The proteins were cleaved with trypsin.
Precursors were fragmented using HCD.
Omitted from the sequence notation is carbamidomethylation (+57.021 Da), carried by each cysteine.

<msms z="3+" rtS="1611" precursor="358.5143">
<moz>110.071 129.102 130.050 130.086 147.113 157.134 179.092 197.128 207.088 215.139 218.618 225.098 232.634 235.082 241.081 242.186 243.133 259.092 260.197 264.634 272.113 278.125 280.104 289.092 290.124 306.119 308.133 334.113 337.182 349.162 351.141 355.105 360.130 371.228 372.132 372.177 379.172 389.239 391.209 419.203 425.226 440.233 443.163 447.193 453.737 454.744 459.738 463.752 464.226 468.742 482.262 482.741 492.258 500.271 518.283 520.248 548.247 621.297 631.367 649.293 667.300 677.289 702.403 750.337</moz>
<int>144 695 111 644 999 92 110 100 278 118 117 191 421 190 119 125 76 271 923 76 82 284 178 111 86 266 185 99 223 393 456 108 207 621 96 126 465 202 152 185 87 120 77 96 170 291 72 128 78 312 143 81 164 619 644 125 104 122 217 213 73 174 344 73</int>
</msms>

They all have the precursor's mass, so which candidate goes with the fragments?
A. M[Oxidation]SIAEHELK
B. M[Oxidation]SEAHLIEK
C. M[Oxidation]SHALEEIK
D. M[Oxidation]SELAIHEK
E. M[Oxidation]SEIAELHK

Option: C; peptide: M[Oxidation]SHALEEIK. For the b and y ions, the match counts are 6 for A, 3 for B, 8 for C, 3 for D and 4 for E.

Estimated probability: 0.99
Marked peaks:
y1 147.113
y2 260.197
y1-18 129.102
y1-17 130.086
y4 518.283
y3-18 371.228
y4-18 500.271
b4-64 379.172
y6 702.403
y8-18(2+) 454.744
internal SH-18 207.088
internal EE 259.092
parent-64(3+) 337.182
y5 631.367
y3 389.239
internal SH 225.098
b3-64 308.133
b5-64 492.258
immonium H 110.071
y8(2+) 463.752
internal LEE 372.177
y2-18 242.186
b6-64 621.297
internal EE-18 241.081
internal LE-28 215.139
b3 372.132
internal LE 243.133
b7-64 750.337